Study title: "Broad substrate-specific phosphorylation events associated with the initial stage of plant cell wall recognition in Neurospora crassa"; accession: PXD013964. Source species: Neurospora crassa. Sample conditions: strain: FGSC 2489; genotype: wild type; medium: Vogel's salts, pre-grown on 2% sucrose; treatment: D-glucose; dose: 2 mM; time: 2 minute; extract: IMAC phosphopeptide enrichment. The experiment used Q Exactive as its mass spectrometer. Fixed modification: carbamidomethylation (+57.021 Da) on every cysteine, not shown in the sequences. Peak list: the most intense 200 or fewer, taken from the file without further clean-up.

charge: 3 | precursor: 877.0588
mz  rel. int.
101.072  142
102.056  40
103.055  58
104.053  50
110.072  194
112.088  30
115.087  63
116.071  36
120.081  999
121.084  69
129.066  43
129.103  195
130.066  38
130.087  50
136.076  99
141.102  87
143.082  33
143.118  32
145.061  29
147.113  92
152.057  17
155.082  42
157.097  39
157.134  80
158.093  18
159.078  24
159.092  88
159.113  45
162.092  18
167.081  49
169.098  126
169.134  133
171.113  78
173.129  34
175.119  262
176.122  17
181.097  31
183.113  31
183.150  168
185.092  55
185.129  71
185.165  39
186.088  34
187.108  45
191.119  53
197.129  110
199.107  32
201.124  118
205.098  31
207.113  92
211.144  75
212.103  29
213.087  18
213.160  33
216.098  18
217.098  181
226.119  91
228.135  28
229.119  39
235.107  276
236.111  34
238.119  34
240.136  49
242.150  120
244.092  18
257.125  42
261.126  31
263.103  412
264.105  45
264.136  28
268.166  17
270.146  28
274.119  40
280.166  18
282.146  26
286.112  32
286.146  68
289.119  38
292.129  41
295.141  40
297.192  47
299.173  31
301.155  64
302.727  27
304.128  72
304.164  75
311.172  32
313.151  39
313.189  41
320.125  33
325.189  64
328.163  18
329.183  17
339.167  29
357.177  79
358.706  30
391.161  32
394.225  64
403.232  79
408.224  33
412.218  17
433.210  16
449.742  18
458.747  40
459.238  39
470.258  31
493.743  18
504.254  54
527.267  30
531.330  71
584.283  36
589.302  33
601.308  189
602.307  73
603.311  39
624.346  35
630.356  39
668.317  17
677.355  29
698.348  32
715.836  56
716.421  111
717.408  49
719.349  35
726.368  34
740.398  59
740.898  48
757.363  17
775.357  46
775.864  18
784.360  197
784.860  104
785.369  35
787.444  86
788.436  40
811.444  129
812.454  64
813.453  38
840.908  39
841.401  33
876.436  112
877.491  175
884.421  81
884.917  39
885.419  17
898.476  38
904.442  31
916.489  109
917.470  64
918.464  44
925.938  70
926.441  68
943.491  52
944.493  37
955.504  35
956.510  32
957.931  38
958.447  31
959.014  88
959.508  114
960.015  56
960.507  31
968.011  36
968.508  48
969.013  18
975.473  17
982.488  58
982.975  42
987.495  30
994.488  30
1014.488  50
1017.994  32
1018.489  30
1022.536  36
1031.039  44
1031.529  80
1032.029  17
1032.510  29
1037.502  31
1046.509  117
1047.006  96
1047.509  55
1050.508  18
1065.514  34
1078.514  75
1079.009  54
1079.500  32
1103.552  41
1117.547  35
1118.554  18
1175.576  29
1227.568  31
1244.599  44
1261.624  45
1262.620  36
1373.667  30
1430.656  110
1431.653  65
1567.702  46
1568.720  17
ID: FDLGALM[Oxidation]SLHGES[Phospho]GSDEAGQKVER
Match confidence: 0.50
Close rivals: FDLGALM[Oxidation]SLHGESGS[Phospho]DEAGQKVER [0.45]
Too few site-determining ions to place the modification firmly.
Labelled peaks for the leading candidate: 101.072 immonium Q, 102.056 immonium E, 104.053 immonium M, 110.072 immonium H, 112.088 immonium R-NH3, 120.081 immonium F, 121.084 immonium F 13C, 129.066 int(GA), 143.118 int(LG-CO), 145.061 int(GS), 157.134 int(AL-CO), 158.093 y1-NH3+, 171.113 int(LG), 173.129 int(SL-CO), 175.119 y1+, 176.122 y1+ 13C, 183.113 int(SL-H2O), 185.129 int(AL), 186.088 int(GQ), 201.124 int(SL), 229.119 int(DL), 235.107 a2+, 236.111 a2+ 13C, 242.150 int(LGA), 257.125 int(AGQ), 261.126 int(LM[Oxidation]), 263.103 b2+, 264.105 b2+ 13C, 286.146 y2-H2O+, 304.164 y2+, 357.177 int(DLGA), 358.706 y6++, 394.225 y7++, 403.232 y3+, 433.210 b4+, 449.742 y8-H2O++, 458.747 y8++, 504.254 b5+, 531.330 y4+, 715.836 y14-H3PO4++, 716.421 y6+, 784.360 y15-H3PO4++, 784.860 y15-H3PO4++ 13C, 785.369 y15-H3PO4++ 13C2, 787.444 y7+, 788.436 y7+ 13C, 840.908 y16-H3PO4++, 841.401 y16-H3PO4++ 13C, 884.421 y17-H3PO4++, 884.917 y17-H3PO4++ 13C, 885.419 y17-H3PO4++ 13C2, 898.476 y8-H2O+, 916.489 y8+, 957.931 y18-H3PO4++, 958.447 y18-H3PO4++ 13C, 1014.488 y9-NH3+, 1031.529 y9+, 1078.514 y21-H3PO4++, 1079.009 y21-H3PO4++ 13C, 1079.500 y21-H3PO4++ 13C2, 1175.576 y11+, 1244.599 y12-H3PO4+, 1430.656 y14-H3PO4+, 1431.653 y14-H3PO4+ 13C, 1567.702 y15-H3PO4+, 1568.720 y15-H3PO4+ 13C